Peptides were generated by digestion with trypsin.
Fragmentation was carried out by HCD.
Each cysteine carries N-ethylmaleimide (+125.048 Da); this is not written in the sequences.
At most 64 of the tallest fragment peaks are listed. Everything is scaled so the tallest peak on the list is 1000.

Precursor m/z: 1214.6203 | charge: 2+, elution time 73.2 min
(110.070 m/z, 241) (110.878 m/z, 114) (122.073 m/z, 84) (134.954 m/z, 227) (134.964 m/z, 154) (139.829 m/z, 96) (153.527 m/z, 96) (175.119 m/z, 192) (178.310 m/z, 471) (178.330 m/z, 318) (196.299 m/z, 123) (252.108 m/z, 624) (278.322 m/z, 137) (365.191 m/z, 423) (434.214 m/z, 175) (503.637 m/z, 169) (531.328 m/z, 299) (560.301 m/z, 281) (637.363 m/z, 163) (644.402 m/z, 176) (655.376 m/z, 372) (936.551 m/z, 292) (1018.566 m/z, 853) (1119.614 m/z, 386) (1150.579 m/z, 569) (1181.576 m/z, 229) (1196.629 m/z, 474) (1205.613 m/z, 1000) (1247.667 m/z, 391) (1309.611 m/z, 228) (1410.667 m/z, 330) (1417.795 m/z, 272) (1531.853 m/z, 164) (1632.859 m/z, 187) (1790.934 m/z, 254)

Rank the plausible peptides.
* HNISWGTTNGIQTPNYIGSLVR | 99%

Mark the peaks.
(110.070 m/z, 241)[immonium H] (110.878 m/z, 114)[?] (122.073 m/z, 84)[?] (134.954 m/z, 227)[?] (134.964 m/z, 154)[?] (139.829 m/z, 96)[?] (153.527 m/z, 96)[?] (175.119 m/z, 192)[y1] (178.310 m/z, 471)[?] (178.330 m/z, 318)[?] (196.299 m/z, 123)[?] (252.108 m/z, 624)[b2] (278.322 m/z, 137)[?] (365.191 m/z, 423)[b3] (434.214 m/z, 175)[b4-H2O] (503.637 m/z, 169)[?] (531.328 m/z, 299)[y5] (560.301 m/z, 281)[?] (637.363 m/z, 163)[?] (644.402 m/z, 176)[y6] (655.376 m/z, 372)[?] (936.551 m/z, 292)[?] (1018.566 m/z, 853)[y9] (1119.614 m/z, 386)[y10] (1150.579 m/z, 569)[?] (1181.576 m/z, 229)[b11] (1196.629 m/z, 474)[?] (1205.613 m/z, 1000)[parent-H2O^2] (1247.667 m/z, 391)[y11] (1309.611 m/z, 228)[b12] (1410.667 m/z, 330)[b13] (1417.795 m/z, 272)[y13] (1531.853 m/z, 164)[y14] (1632.859 m/z, 187)[y15] (1790.934 m/z, 254)[y17]